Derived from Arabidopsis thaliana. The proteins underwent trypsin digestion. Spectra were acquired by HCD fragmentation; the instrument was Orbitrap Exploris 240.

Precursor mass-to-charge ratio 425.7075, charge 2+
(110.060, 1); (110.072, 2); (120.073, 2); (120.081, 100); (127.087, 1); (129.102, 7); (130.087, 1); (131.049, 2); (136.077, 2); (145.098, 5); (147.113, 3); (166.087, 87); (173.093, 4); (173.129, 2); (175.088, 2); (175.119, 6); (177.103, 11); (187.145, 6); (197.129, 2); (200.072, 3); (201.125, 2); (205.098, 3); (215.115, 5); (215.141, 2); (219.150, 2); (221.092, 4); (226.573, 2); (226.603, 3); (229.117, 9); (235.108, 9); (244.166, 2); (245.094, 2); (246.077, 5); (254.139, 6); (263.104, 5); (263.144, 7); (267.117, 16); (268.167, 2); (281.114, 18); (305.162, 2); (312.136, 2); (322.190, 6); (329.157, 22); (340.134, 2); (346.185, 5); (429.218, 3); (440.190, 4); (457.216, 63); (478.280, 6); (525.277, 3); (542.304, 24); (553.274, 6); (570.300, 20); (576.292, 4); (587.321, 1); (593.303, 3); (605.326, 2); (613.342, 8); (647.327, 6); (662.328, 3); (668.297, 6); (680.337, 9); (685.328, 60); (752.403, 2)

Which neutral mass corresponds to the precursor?
M = (m/z − 1.00728) × 2 = 849.400 Da.

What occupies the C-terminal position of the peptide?
Phenylalanine, written F.

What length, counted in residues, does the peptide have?
A total of 7 residues.

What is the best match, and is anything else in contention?
RGDQLDF
Confidence: very strong

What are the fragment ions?
  120.081 imm(F)
  166.087 y1
  201.125 LD-CO internal
  229.117 LD internal
  263.104 y2-H2O
  281.114 y2
  329.157 b3
  429.218 a4
  440.190 b4-NH3
  457.216 b4
  542.304 a5
  553.274 b5-NH3
  570.300 b5
  668.297 b6-NH3
  685.328 b6